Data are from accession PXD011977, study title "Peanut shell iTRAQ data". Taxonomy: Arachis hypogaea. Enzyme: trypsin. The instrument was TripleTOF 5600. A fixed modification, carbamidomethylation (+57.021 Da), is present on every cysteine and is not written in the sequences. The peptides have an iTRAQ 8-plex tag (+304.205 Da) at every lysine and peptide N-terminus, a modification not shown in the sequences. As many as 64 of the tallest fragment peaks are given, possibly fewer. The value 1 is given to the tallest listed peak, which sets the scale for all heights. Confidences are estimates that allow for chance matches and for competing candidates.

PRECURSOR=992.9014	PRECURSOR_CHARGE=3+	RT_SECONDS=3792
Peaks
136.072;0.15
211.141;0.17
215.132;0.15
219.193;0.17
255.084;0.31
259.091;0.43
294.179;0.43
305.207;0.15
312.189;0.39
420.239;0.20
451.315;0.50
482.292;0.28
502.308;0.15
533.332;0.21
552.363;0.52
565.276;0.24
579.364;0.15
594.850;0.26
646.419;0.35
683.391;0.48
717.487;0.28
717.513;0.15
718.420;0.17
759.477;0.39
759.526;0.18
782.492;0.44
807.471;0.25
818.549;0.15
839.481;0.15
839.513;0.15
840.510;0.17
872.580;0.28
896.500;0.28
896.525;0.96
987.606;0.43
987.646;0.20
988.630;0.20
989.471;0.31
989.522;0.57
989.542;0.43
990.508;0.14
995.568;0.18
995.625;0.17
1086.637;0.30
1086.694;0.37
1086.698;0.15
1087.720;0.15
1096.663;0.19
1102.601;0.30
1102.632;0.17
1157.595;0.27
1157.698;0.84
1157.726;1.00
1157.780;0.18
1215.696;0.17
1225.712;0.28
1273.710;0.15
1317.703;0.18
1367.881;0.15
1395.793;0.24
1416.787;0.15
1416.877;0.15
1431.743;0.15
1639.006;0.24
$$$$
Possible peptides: {"DILLLDVAPLTLGIETVGGVMTK": "99%"}
Molecular formula: C121[13C]14H234N30[15N]2O39S; Matched intensity: 30%; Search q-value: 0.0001; Observed mass: 2975.682 Da
Ions assigned:
451.315,y1
552.363,y2
839.481,y5
896.525,y6
995.568,y7
1395.793,y11
420.239,b1
533.332,b2
646.419,b3
759.477,b4
872.580,b5
987.606,b6
1157.698,b8
1639.006,b13